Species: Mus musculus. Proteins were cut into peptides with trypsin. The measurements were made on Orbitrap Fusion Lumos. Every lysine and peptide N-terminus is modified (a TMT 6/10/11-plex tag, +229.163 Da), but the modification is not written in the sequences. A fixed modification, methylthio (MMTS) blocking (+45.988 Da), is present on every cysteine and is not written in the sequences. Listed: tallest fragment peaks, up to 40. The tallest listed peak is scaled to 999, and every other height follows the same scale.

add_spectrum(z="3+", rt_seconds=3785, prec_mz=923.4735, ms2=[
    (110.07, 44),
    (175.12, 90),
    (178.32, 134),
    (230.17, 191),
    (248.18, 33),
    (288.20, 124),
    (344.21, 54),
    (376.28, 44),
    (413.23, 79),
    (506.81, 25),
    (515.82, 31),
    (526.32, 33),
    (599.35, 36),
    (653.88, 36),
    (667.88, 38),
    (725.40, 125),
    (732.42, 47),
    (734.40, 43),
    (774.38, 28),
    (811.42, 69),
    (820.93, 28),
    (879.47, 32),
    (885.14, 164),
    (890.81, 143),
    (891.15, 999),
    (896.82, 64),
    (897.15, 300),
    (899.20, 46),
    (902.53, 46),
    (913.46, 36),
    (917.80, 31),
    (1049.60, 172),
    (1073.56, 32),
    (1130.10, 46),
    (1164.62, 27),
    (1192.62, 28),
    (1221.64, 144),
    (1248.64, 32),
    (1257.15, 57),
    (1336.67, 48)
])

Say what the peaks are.
y1 +R (175.12), y2 +L (288.20), y6 (732.42), y8 +GI (902.53), y9 +F (1049.60), y10 +D (1164.62), y11 +G (1221.64), y12 +D (1336.67), b1 +N (344.21), b9++ (774.38), b2-H3PO4 (413.23), b3-H3PO4 (526.32), b5-H3PO4++ (506.81), b7-H3PO4++ (599.35), b8-H3PO4++ (667.88), b9-H3PO4++ (725.40), b11-H3PO4++ (811.42), b13-H3PO4++ (913.46), parent-H3PO4+++ (890.81), parent-NH3+++ (917.80), H immonium (110.07), intact tag (230.17)

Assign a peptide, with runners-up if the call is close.
NS(+79.97)LKEANHDGDFGITLTELR
P(correct): 0.99

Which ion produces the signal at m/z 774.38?
m/z 774.38 = b9++; the first 9 residues (NSLKEANHD), charge 2+.

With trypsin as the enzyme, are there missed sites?
n = 1; after K4.

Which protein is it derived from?
Plasma membrane calcium-transporting ATPase 1 (Atp2b1, G5E829), residues 16 to 35.